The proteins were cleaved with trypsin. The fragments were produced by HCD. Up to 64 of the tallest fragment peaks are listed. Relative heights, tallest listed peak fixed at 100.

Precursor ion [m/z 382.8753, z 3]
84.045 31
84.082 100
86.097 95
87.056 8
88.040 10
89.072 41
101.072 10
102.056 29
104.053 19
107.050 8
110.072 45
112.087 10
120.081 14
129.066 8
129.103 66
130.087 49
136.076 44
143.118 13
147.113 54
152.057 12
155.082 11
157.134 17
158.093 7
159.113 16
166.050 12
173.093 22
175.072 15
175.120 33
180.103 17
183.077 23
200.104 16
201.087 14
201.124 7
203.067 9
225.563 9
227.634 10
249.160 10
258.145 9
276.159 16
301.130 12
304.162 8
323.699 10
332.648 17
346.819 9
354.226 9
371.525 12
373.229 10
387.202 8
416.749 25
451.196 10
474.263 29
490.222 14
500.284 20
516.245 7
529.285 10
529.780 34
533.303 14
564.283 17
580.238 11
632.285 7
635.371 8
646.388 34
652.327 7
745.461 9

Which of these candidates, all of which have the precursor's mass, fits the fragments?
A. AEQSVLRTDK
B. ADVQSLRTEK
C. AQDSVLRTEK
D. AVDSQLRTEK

It is C, AQDSVLRTEK.

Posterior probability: 0.99
Identified fragments: {"84.082": "K-NH3 immonium", "86.097": "L/I immonium", "129.103": "y1-H2O", "147.113": "y1", "130.087": "y1-NH3", "529.780": "y9-NH3++", "646.388": "y5", "84.045": "E-H2O immonium", "474.263": "y8++", "102.056": "E immonium", "416.749": "y7++", "183.077": "b2-NH3", "500.284": "internal-LRTE", "180.103": "y3-H2O++", "276.159": "y2", "200.104": "b2", "533.303": "y4", "529.285": "y9-H2O++", "323.699": "y5++", "88.040": "D immonium", "101.072": "Q immonium", "373.229": "y6++", "112.087": "R-NH3 immonium", "745.461": "y6", "258.145": "y2-H2O", "387.202": "internal-RTE"}